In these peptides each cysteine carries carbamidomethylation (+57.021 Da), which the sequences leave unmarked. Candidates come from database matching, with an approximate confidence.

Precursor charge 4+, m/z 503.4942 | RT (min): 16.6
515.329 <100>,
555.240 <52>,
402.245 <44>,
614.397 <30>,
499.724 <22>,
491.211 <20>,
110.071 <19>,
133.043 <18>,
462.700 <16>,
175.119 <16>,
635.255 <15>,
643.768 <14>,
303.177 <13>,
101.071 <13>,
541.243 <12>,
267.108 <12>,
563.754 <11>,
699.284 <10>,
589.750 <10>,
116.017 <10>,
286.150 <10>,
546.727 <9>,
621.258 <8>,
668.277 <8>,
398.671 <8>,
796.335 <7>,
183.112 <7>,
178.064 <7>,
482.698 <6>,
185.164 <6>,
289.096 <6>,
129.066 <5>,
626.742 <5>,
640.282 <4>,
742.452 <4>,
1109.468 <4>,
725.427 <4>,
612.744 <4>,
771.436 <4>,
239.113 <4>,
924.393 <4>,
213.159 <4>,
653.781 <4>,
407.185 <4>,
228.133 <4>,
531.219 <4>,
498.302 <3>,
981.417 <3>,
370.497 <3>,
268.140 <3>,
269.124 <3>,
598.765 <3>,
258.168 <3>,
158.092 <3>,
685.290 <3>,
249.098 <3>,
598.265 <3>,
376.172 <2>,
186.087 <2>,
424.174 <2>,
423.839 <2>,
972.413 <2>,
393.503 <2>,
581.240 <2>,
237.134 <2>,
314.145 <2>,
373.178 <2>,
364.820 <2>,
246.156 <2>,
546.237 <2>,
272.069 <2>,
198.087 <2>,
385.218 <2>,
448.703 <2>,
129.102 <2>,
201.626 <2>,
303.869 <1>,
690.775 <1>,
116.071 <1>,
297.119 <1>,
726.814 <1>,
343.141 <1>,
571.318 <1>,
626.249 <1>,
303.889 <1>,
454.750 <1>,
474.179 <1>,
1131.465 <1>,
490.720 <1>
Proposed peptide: HETYHQQGQCQVLVQR
Estimated confidence: 0.99
Modified residues: only the fixed ones; Formula: C84H131N29O27S; Monoisotopic mass: 2009.9490 Da; Backbone bonds with an ion: 13 of 15; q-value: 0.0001; Protein match: Telethonin (TCAP, O15273); Organism: Homo sapiens; Stretches of unproven order: H1-E2, T3-Y4
Explained peaks: y4 = 515.329 | b9++ = 555.240 | y3 = 402.245 | y5 = 614.397 | b8++ = 491.211 | Imm-H = 110.071 | Imm-C(cam) = 133.043 | b7++ = 462.700 | y1 = 175.119 | b10++ = 635.255 | y2 = 303.177 | Imm-Q = 101.071 | b2 = 267.108 | b11++ = 699.284 | y2-NH3 = 286.150 | b9-NH3++ = 546.727 | b5 = 668.277 | b6++ = 398.671 | b6 = 796.335 | b8-NH3++ = 482.698 | int. VL-CO = 185.164 | int. QC = 289.096 | b10-NH3++ = 626.742 | a5 = 640.282 | y6 = 742.452 | b9 = 1109.468 | y6-NH3 = 725.427 | a2 = 239.113 | b7 = 924.393 | int. VL = 213.159 | int. QV = 228.133 | b4 = 531.219 | y4-NH3 = 498.302 | b8 = 981.417 | b9+++ = 370.497 | y4++ = 258.168 | y1-NH3 = 158.092 | b2-H2O = 249.098 | int. QG = 186.087 | b10+++ 13C = 424.174 | b10+++ = 423.839 | int. QQG = 314.145 | b9-H2O++ = 546.237 | y3-NH3 = 385.218 | y3++ = 201.626 | b11-NH3++ = 690.775 | b10-H2O++ = 626.249

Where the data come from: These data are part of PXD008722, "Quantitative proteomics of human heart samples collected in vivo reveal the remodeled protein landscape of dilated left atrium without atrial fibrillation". Taxonomy: Homo sapiens. Sample conditions: material: right atrium biopsy; clinical group: mitral valve regurgitation; fraction: 2. The sample was digested using trypsin. For these measurements the instrument was Q Exactive and fragmentation was done by HCD.